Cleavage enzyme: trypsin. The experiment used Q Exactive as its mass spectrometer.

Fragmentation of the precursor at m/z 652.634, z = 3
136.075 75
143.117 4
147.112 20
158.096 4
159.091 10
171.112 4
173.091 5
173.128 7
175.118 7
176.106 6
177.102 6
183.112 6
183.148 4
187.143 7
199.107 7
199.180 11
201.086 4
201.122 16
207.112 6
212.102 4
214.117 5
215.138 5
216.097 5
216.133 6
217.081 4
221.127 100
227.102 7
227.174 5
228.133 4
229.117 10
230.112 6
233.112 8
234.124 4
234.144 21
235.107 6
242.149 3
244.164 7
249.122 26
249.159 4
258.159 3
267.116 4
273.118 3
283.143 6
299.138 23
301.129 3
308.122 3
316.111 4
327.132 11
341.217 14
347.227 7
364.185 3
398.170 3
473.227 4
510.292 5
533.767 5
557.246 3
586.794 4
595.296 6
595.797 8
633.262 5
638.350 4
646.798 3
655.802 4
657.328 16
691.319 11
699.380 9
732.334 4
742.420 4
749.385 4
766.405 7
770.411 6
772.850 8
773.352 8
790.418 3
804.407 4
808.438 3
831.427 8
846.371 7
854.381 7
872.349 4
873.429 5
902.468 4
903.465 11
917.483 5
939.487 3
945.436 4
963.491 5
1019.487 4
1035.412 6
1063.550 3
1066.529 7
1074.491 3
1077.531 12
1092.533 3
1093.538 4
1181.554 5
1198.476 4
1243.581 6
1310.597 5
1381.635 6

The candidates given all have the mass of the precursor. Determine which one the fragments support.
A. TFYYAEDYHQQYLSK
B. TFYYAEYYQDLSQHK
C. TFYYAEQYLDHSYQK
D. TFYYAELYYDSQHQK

Option A: TFYYAEDYHQQYLSK. A count of matched b and y ions gives 17 for A, 10 for B, 9 for C and 9 for D.

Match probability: 99%
Fragment annotation: 147.112 [y1]; 234.144 [y2]; 347.227 [y3]; 510.292 [y4]; 638.350 [y5]; 766.405 [y6]; 903.465 [y7]; 1066.529 [y8]; 533.767 [y8^2]; 1181.554 [y9]; 1310.597 [y10]; 655.802 [y10^2]; 1381.635 [y11]; 691.319 [y11^2]; 772.850 [y12^2]; 854.381 [y13^2]; 249.122 [b2]; 216.133 [y2-18]; 749.385 [y6-17]; 646.798 [y10-18^2]; 872.349 [b7-18]; 1035.412 [b8-18]; 221.127 [a2]; 173.091 [int. AE-28]; 173.128 [int. LS-28]; 183.112 [int. LS-18]; 201.086 [int. AE]; 201.122 [int. LS]; 207.112 [int. YA-28]; 235.107 [int. YA]; 299.138 [int. YY-28]; 301.129 [int. YH]; 316.111 [int. AED]; 327.132 [int. YY]; 364.185 [int. YLS]; 398.170 [int. YYA]; 557.246 [int. YHQQ]; 136.075 [immonium Y]; 773.352 [y12^2 isotope]